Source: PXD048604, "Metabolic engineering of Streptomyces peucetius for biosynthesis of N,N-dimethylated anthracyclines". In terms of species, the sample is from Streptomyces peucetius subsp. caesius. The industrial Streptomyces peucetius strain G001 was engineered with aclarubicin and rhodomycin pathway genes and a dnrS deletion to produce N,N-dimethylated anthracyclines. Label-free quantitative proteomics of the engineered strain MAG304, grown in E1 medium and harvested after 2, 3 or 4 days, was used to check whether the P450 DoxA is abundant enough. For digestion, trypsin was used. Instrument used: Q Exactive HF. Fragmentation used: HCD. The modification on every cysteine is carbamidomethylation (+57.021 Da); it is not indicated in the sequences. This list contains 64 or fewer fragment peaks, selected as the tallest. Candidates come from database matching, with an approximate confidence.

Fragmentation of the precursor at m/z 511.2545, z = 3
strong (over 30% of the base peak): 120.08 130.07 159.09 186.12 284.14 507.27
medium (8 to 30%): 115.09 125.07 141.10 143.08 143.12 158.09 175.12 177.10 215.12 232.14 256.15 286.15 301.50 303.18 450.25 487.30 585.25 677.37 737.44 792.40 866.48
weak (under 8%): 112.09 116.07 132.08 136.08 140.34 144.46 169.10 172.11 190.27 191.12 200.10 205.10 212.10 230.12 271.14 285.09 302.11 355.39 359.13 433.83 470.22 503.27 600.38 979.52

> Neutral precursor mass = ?
Take the m/z, subtract 1.00728, multiply what remains by 3, and you get 1530.742 Da.

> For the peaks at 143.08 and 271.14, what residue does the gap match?
The observed gap, 128.06, agrees with the residue mass of glutamine (Q), 128.06.

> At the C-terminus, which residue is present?
Arginine (R)

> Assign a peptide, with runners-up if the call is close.
AAQPWWDGLGFAGR
ID confidence: very strong, 99%

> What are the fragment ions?
ion	m/z
Imm-R-NH3	112.09
a2	115.09
Imm-F	120.08
b2-H2O	125.07
b2	143.08
y1-NH3	158.09
Imm-W	159.09
internal AQ-CO	172.11
y1	175.12
internal GF-CO	177.10
internal AQ	200.10
internal GF	205.10
y2-NH3	215.12
y2	232.14
internal PW-CO	256.15
b3	271.14
internal PW	284.14
y3-NH3	286.15
internal WD	302.11
y3	303.18
internal WDG	359.13
y4	450.25
internal PWW	470.22
y5	507.27
internal PWWD	585.25
y7	677.37
y8	792.40

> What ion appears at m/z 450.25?
The ion y4 gives the peak at m/z 450.25; it corresponds to the last 4 residues (FAGR), charge 1+.

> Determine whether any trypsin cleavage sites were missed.
No.

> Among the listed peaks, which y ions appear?
y1, y2, y3, y4, y5, y7 and y8.

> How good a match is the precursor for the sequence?
The calculated m/z comes out at 511.2529, for an error of +3.2 ppm.